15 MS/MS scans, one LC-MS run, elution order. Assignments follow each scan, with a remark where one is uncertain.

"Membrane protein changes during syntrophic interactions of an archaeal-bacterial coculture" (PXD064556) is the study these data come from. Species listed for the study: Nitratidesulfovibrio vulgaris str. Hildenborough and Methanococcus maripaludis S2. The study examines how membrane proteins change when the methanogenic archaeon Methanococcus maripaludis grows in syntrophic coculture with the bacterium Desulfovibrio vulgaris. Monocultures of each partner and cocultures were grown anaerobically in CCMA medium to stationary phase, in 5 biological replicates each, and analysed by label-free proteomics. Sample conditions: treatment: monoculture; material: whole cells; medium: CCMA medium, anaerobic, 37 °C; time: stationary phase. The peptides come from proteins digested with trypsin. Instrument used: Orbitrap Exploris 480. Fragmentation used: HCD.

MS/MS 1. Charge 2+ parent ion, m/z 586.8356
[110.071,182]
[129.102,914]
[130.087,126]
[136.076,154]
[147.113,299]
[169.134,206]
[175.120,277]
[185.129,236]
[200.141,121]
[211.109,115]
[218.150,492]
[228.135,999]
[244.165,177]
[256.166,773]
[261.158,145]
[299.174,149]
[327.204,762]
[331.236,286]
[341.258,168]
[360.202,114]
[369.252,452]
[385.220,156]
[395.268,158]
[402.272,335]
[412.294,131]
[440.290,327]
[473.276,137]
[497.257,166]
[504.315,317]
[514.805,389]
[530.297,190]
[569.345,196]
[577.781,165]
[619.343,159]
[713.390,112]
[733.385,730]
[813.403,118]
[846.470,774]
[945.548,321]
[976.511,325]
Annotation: [(147.113, "y1"), (504.315, "y5"), (619.343, "y6"), (733.385, "y7"), (846.470, "y8"), (945.548, "y9"), (473.276, "y9^2+"), (530.297, "y10^2+"), (228.135, "b2"), (327.204, "b3"), (440.290, "b4"), (129.102, "y1-H2O"), (130.087, "y1-NH3"), (211.109, "b2-NH3"), (200.141, "a2"), (412.294, "a4"), (244.165, "internal K(me)T")]
Top hit: LNVLNDGGK(me)TK
Probability correct: 0.80

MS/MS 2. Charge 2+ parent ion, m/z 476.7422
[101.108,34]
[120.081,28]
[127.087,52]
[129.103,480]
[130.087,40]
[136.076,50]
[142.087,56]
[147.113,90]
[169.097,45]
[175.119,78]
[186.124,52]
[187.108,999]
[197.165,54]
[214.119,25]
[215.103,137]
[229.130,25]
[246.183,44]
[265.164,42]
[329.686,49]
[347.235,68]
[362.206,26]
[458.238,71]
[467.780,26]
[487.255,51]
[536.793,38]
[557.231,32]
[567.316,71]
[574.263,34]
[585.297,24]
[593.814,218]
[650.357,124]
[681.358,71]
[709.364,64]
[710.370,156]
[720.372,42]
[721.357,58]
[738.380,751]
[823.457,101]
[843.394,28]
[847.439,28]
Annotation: [(147.113, "y1"), (246.183, "y2"), (567.316, "y5"), (681.358, "y6"), (738.380, "y7"), (215.103, "b2"), (129.103, "y1-H2O"), (130.087, "y1-NH3"), (720.372, "y7-H2O"), (721.357, "y7-NH3"), (187.108, "a2"), (101.108, "imm. K"), (136.076, "imm. Y")]
Top hit: DVGNGYTVK
Probability correct: 0.99

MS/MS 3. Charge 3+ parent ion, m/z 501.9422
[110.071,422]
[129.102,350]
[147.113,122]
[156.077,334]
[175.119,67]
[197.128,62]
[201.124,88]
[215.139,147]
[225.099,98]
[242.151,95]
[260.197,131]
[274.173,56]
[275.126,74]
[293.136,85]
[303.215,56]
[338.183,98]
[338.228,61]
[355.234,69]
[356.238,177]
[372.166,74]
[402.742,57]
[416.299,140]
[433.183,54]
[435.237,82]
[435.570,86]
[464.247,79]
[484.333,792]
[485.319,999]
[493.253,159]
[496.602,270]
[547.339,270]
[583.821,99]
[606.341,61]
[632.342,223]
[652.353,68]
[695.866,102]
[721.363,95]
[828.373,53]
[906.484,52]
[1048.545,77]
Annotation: [(156.077, "y1"), (293.136, "y2"), (493.253, "y4"), (606.341, "y5"), (721.363, "y6"), (906.484, "y8"), (583.821, "y10^2+"), (652.353, "y11^2+"), (435.237, "y11^3+"), (695.866, "y12^2+"), (464.247, "y12^3+"), (201.124, "b2"), (338.183, "b3"), (275.126, "y2-H2O"), (372.166, "internal SHF"), (110.071, "imm. H"), (435.570, "y11^3+ isotope")]
Top hit: ISHFIGKDITVHH
Probability correct: 0.99

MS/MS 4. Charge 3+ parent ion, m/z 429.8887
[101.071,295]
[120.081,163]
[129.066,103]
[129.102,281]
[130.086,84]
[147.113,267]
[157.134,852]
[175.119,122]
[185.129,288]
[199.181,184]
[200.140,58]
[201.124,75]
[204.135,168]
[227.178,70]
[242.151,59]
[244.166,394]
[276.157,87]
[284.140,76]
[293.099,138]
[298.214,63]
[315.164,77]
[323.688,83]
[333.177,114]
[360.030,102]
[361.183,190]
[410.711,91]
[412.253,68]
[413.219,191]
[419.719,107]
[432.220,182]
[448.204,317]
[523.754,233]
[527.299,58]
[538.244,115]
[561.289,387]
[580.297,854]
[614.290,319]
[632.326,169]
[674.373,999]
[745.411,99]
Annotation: [(175.119, "y1"), (361.183, "y3"), (432.220, "y4"), (614.290, "y6"), (523.754, "y9^2+"), (580.297, "y10^2+"), (129.066, "b2"), (242.151, "b3"), (527.299, "b5"), (419.719, "b8-H2O^2+"), (101.071, "a2"), (157.134, "internal AL-CO"), (185.129, "internal AL"), (120.081, "imm. F")]
Top hit: GALREFE(-h2o)AAGER
Probability correct: 0.85

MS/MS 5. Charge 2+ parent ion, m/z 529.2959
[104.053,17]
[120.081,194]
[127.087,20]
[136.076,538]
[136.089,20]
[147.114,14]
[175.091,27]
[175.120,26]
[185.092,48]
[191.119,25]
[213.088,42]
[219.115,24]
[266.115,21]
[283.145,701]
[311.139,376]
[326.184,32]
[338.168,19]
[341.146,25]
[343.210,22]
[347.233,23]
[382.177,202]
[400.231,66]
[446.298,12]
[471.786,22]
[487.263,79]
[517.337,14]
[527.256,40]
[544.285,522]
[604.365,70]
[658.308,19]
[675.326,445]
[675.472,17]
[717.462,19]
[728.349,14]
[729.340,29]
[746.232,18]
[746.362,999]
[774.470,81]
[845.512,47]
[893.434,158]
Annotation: [(147.114, "y1"), (347.233, "y3"), (446.298, "y4"), (517.337, "y5"), (604.365, "y6"), (717.462, "y7"), (774.470, "y8"), (845.512, "y9"), (471.786, "y10^2+"), (213.088, "b2"), (341.146, "b4"), (266.115, "b3-H2O"), (185.092, "a2")]
Top hit: DPAGISAVTVK
Probability correct: 0.90

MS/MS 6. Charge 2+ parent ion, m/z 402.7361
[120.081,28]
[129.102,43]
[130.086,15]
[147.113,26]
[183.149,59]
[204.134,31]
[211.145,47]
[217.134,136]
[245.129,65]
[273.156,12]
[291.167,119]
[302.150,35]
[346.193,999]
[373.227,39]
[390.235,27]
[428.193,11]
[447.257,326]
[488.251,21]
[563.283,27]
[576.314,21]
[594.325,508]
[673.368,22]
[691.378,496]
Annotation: [(147.113, "y1"), (204.134, "y2"), (291.167, "y3"), (390.235, "y4"), (447.257, "y5"), (594.325, "y6"), (691.378, "y7"), (346.193, "y7^2+"), (211.145, "b2"), (129.102, "y1-H2O"), (130.086, "y1-NH3"), (273.156, "y3-H2O"), (576.314, "y6-H2O"), (673.368, "y7-H2O"), (183.149, "a2"), (217.134, "internal PF-CO"), (245.129, "internal PF"), (302.150, "internal PFG"), (488.251, "internal PFGVS"), (120.081, "imm. F")]
Top hit: IPFGVSGK
Probability correct: 0.99

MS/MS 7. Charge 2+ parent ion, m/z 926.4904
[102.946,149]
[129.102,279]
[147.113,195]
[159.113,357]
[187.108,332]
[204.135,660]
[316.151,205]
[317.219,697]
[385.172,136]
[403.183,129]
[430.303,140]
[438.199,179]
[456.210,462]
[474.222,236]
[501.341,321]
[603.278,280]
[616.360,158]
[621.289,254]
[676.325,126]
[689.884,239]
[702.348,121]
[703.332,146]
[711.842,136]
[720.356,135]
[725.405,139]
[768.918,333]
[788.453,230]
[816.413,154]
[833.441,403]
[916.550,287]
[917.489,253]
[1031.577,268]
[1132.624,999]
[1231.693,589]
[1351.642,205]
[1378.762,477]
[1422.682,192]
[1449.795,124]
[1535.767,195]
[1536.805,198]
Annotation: [(147.113, "y1"), (204.135, "y2"), (317.219, "y3"), (430.303, "y4"), (501.341, "y5"), (788.453, "y8"), (916.550, "y9"), (1031.577, "y10"), (1132.624, "y11"), (1231.693, "y12"), (1378.762, "y13"), (689.884, "y13^2+"), (1449.795, "y14"), (725.405, "y14^2+"), (768.918, "y15^2+"), (833.441, "y16^2+"), (187.108, "b2"), (316.151, "b3"), (403.183, "b4"), (474.222, "b5"), (621.289, "b6"), (720.356, "b7"), (1351.642, "b13"), (676.325, "b13^2+"), (1422.682, "b14"), (711.842, "b14^2+"), (1535.767, "b15"), (129.102, "y1-H2O"), (385.172, "b4-H2O"), (456.210, "b5-H2O"), (603.278, "b6-H2O"), (702.348, "b7-H2O"), (703.332, "b14-NH3^2+"), (816.413, "b16-NH3^2+"), (159.113, "a2"), (917.489, "precursor-H2O^2+")]
Top hit: SVESAFVTDKTADAILGK
Probability correct: 0.99

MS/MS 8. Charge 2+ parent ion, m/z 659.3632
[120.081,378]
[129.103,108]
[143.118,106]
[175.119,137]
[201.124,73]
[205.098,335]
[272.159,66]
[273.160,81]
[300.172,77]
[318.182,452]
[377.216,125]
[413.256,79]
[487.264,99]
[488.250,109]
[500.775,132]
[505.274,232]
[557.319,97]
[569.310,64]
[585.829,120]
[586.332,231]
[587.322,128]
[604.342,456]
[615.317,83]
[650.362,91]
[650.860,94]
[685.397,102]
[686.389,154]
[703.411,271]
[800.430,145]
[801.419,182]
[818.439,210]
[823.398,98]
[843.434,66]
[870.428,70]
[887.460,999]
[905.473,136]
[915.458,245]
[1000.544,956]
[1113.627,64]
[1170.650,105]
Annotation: [(175.119, "y1"), (377.216, "y3"), (505.274, "y4"), (604.342, "y5"), (703.411, "y6"), (818.439, "y7"), (887.460, "y8"), (1000.544, "y9"), (500.775, "y9^2+"), (1113.627, "y10"), (557.319, "y10^2+"), (1170.650, "y11"), (585.829, "y11^2+"), (205.098, "b2"), (318.182, "b3"), (615.317, "b6"), (487.264, "y4-H2O"), (488.250, "y4-NH3"), (586.332, "y5-H2O"), (685.397, "y6-H2O"), (686.389, "y6-NH3"), (800.430, "y7-H2O"), (801.419, "y7-NH3"), (870.428, "y8-NH3"), (300.172, "b3-H2O"), (413.256, "b4-H2O"), (587.322, "a6"), (650.362, "precursor-H2O^2+"), (120.081, "imm. F"), (650.860, "precursor-H2O^2+ isotope")]
Top hit: FGILS(-h2o)DVVQTTR
Probability correct: 0.55
Alternatives: FGILSD(-h2o)VVQTTR (prob. 0.30)

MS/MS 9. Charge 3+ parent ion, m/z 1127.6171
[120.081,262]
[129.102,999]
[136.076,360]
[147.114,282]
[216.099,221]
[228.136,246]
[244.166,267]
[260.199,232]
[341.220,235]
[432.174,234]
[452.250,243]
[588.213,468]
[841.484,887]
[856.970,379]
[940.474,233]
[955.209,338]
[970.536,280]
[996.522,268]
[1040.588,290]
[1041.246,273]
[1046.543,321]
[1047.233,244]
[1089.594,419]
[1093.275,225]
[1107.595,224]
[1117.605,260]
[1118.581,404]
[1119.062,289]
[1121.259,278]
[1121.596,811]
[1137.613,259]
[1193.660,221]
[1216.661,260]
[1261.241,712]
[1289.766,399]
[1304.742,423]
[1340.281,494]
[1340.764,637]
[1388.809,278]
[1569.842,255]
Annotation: [(147.114, "y1"), (1289.766, "y11"), (1388.809, "y12"), (1261.241, "y23^2+"), (1304.742, "y24^2+"), (1340.281, "y25^2+"), (588.213, "b5"), (996.522, "b19^2+"), (129.102, "y1-H2O"), (1121.259, "precursor-H2O^3+"), (1121.596, "precursor-NH3^3+"), (120.081, "imm. F")]
Top hit: IEDDDIASPSGKLTIADHLVSLLFIERLNGK as its M+1 isotope
Probability correct: 0.60

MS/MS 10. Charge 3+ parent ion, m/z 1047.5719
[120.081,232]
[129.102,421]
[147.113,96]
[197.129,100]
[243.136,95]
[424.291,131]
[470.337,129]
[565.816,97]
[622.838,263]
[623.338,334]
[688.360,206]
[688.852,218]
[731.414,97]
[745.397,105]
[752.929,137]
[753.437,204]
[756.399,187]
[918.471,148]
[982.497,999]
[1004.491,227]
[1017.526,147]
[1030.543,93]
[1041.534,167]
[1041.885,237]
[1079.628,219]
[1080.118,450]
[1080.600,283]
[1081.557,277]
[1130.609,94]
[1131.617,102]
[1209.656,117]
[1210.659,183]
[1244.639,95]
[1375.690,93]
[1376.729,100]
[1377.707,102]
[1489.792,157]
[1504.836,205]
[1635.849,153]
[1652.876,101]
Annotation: [(756.399, "y6"), (982.497, "y8"), (1081.557, "y9"), (1209.656, "y10"), (1504.836, "y13"), (752.929, "y13^2+"), (918.471, "b8"), (1017.526, "b9"), (1130.609, "b10"), (565.816, "b10^2+"), (1244.639, "b11"), (622.838, "b11^2+"), (1375.690, "b12"), (688.360, "b12^2+"), (1635.849, "b14"), (1079.628, "b19^2+"), (197.129, "b2-H2O"), (243.136, "internal IE"), (424.291, "internal PVVK"), (120.081, "imm. F"), (623.338, "b11^2+ isotope"), (753.437, "y13^2+ isotope"), (1131.617, "b10 isotope"), (1210.659, "y10 isotope")]
Top hit: LTAAREFEVLNMLFPVVKVPEPIEQNR as its M+1 isotope
Probability correct: 0.90

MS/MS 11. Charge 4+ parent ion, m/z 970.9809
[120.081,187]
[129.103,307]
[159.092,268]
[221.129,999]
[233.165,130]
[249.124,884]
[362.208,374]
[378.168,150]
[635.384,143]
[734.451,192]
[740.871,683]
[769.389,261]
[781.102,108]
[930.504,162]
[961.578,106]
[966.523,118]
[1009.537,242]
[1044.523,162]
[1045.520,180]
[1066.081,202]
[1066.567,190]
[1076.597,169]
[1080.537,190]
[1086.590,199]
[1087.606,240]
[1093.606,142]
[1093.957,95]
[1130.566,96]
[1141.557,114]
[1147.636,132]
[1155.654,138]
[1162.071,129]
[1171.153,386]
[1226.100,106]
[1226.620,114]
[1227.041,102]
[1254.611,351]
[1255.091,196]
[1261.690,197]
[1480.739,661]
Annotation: [(769.389, "y7"), (1141.557, "y10"), (1480.739, "y13"), (740.871, "y13^2+"), (249.124, "b2"), (362.208, "b3"), (129.103, "y1-H2O"), (221.129, "a2"), (120.081, "imm. F"), (159.092, "imm. W")]
Top hit: TFLLDN(deam)EFDFKPGQFAMVWIPEIDEKPFGFSSK
Probability correct: 0.20
Alternatives: TFLLDNEFDFKPGQFAMVWIPEIDEKPFGFSSK as its M+1 isotope (prob. 0.15); TFLLDNEFDFKPGQFAMVWLPEIDEKPFGFSSK as its M+1 isotope (prob. 0.15); TFLLDNEFDFKPGQ(deam)FAMVWIPEIDEKPFGFSSK (prob. 0.05)

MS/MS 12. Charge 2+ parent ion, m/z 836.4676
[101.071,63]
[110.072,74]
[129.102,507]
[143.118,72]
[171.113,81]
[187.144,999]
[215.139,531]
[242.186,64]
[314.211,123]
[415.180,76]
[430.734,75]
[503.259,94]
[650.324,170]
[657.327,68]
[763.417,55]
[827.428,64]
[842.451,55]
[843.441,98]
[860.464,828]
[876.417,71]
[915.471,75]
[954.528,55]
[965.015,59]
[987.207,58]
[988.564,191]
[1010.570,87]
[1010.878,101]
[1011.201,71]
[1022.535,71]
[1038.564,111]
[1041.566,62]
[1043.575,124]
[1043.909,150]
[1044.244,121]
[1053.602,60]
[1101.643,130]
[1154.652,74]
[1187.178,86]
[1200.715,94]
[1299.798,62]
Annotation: -
Top hit: unknown

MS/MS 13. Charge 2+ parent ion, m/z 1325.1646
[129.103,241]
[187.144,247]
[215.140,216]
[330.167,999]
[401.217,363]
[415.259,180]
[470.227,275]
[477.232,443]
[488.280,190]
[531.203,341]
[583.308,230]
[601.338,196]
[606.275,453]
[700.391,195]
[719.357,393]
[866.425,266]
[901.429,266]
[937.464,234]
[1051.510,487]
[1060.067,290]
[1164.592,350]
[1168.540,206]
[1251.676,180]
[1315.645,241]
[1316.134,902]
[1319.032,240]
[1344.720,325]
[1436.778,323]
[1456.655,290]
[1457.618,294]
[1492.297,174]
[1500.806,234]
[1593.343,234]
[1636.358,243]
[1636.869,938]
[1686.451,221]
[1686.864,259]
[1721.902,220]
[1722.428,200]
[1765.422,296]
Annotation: [(477.232, "y4"), (606.275, "y5"), (719.357, "y6"), (866.425, "y7"), (937.464, "y8"), (1051.510, "y9"), (1164.592, "y10"), (531.203, "b5"), (901.429, "b8"), (129.103, "y1-H2O"), (1315.645, "precursor-H2O^2+"), (1316.134, "precursor-NH3^2+"), (330.167, "internal TDI")]
Top hit: AENTDIKENLENIINAFIESNEK as its M+1 isotope
Probability correct: 0.85

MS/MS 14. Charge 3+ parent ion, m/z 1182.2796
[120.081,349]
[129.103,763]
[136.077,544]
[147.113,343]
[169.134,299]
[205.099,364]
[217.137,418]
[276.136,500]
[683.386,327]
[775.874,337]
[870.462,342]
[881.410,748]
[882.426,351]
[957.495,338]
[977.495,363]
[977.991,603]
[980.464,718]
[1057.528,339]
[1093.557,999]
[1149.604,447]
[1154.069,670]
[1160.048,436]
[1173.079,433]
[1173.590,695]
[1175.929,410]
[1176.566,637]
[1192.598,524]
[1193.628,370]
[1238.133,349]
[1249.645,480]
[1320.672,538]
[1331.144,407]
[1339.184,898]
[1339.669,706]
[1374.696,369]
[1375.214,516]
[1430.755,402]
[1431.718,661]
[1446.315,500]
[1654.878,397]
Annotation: [(147.113, "y1"), (881.410, "y8"), (980.464, "y9"), (1093.557, "y10"), (1192.598, "y11"), (1249.645, "y12"), (957.495, "b10"), (1320.672, "b13"), (977.495, "b19^2+"), (129.103, "y1-H2O"), (1175.929, "precursor-H2O^3+"), (120.081, "imm. F"), (136.077, "imm. Y"), (977.991, "b19^2+ isotope")]
Top hit: KSQDGGIISASYIYGLENGLLDGVIVANTEDGFK as its M+1 isotope
Probability correct: 0.75
Alternatives: KSQDGGIISASYIYGLEN(deam)GLLDGVIVANTEDGFK (prob. 0.10)

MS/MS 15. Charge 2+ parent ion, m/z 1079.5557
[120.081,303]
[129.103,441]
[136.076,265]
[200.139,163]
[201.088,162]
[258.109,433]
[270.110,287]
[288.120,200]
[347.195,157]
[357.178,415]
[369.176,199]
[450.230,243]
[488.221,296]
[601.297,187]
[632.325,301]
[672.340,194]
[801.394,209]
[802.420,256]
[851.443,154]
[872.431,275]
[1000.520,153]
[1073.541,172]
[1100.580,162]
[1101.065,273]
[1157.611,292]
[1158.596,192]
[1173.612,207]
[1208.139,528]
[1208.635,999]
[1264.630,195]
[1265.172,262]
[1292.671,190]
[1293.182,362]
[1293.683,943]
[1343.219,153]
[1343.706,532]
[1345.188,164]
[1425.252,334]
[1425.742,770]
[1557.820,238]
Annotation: [(347.195, "y3"), (632.325, "y6"), (802.420, "y8"), (1173.612, "y11"), (1557.820, "y15"), (258.109, "b3"), (357.178, "b4"), (488.221, "b5"), (601.297, "b6"), (672.340, "b7"), (801.394, "b8"), (872.431, "b9"), (201.088, "y2-H2O")]
Top hit: DAAVMLAEALEEIAVDVAKEA
Probability correct: 0.99